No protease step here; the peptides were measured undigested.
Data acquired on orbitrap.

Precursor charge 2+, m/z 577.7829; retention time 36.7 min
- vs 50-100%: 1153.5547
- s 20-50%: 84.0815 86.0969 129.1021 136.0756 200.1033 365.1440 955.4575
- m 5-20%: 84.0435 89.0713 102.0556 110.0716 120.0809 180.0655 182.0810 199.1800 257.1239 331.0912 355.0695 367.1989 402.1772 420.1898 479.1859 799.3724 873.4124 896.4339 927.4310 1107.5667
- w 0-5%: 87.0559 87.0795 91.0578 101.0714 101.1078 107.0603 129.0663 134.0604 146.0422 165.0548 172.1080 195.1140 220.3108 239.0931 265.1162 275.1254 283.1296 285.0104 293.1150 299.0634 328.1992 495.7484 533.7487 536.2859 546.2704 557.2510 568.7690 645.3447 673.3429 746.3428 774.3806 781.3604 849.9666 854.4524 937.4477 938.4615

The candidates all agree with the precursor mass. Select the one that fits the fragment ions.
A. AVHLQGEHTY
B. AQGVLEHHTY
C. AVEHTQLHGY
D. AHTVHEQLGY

Candidate B.

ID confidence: 0.99
Peak labels:
m/z 84.04: E-H2O immonium
m/z 86.10: L/I immonium
m/z 101.07: Q immonium
m/z 102.06: E immonium
m/z 110.07: H immonium
m/z 136.08: Y immonium
m/z 172.11: a2
m/z 182.08: y1
m/z 200.10: b2
m/z 257.12: b3
m/z 265.12: y2-H2O
m/z 283.13: y2
m/z 402.18: y3-H2O
m/z 420.19: y3
m/z 533.75: y9-NH3++
m/z 557.25: y4
m/z 568.77: prec-H2O++
m/z 781.36: y6-H2O
m/z 799.37: y6
m/z 937.45: y8-H2O
m/z 955.46: y8